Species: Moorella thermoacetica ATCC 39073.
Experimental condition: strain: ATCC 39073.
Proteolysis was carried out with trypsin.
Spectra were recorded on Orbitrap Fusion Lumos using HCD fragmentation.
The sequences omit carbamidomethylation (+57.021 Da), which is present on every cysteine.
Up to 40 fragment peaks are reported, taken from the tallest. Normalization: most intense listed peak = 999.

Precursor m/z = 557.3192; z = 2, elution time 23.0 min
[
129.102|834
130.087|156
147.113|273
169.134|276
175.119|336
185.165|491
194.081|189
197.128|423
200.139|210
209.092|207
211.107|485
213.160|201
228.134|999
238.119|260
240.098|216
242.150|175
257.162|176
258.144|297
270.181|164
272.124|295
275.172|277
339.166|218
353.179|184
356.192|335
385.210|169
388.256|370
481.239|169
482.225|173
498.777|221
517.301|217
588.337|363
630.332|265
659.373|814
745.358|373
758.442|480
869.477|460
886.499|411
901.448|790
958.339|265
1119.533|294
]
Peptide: VQQVAAELQK (99%)
Mods: none; Molecular formula: C48H84N14O16; Precursor mass error: +4.4 ppm; Measured neutral mass: 1112.624 Da
Marked peaks:
147.113 y1 +K
275.172 y2 +Q
388.256 y3 +L
517.301 y4 +E
588.337 y5 +A
659.373 y6 +A
758.442 y7 +V
886.499 y8 +Q
228.134 b2 +VQ
356.192 b3 +Q
129.102 y1-H2O
130.087 y1-NH3
257.162 y2-H2O
258.144 y2-NH3
869.477 y8-NH3
498.777 y9-H2O++
211.107 b2-NH3
339.166 b3-NH3
200.139 a2
242.150 int. LQ
272.124 int. AAE
385.210 int. AAEL
Likely co-fragmented peptide: VLGVDQQAQR, charge 2, m/z 557.30; its peaks: y1 175.119, b2 213.160, b3 270.181, y5 630.332, y6 745.358, y8 901.448